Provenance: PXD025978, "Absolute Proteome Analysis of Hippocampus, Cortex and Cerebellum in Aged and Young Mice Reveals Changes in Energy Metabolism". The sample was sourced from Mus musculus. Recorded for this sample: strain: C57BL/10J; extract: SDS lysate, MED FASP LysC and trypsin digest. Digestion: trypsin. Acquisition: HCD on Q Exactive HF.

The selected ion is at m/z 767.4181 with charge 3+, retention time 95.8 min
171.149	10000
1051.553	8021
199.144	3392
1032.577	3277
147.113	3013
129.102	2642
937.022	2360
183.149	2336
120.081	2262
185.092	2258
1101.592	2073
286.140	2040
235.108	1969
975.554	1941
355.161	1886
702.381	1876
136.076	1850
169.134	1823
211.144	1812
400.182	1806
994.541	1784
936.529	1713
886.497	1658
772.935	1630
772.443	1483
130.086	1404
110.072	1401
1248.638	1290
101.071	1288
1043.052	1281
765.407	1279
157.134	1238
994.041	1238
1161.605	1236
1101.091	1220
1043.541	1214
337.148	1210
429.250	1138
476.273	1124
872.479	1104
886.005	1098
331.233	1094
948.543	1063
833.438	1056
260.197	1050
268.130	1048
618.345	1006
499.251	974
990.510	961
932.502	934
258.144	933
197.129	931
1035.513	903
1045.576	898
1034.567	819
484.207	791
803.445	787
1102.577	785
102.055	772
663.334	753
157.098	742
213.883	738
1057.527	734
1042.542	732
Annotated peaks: [(101.07, "imm Q"), (102.06, "imm E"), (129.10, "y1-H2O+"), (130.09, "y1-NH3+"), (147.11, "y1+"), (171.15, "a2+"), (199.14, "b2+"), (260.20, "y2+"), (331.23, "y3+"), (499.25, "b9-NH3++"), (772.44, "y13++"), (803.45, "y7+"), (886.01, "y15++"), (932.50, "y8+"), (936.53, "y16++"), (994.04, "y17++"), (994.54, "y17++ isotope"), (1042.54, "y18-H2O++"), (1043.05, "y18-NH3++"), (1045.58, "y9+"), (1051.55, "y18++"), (1101.09, "y19++"), (1101.59, "y19++ isotope")]
Leading candidate: VVDDTNITRLQLETEIEALK
Posterior probability: 99%
Alternative assignments: none
Formula: C99H170N26O36
Calculated monoisotopic mass: 2299.2271 Da
Intensity explained: 46%
Bond coverage: 12 of 19
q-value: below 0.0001
From protein: Keratin, type I cytoskeletal 18 (Krt18, P05784)
Observed mass: 2299.232 Da
Residues whose order the peaks leave open: N6-I7, T8-Q11, T14-E17